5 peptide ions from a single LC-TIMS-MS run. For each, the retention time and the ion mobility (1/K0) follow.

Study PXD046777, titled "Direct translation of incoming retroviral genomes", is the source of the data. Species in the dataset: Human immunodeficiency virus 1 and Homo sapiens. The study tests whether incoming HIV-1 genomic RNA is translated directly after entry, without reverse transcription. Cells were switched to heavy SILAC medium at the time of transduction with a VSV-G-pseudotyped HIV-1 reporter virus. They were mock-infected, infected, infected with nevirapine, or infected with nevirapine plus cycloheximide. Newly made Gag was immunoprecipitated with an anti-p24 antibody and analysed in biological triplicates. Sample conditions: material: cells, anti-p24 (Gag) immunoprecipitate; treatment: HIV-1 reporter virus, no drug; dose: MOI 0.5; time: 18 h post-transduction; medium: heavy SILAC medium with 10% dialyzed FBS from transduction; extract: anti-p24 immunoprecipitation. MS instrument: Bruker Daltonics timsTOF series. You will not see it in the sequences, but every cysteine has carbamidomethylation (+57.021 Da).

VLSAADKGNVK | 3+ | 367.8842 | 4.6 min | 0.749
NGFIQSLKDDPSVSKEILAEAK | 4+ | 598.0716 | 25.9 min | 0.901
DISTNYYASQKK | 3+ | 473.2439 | 8.1 min | 0.794
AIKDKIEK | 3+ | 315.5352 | 4.2 min | 0.686
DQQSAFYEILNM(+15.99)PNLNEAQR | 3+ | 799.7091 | 32.4 min | 0.916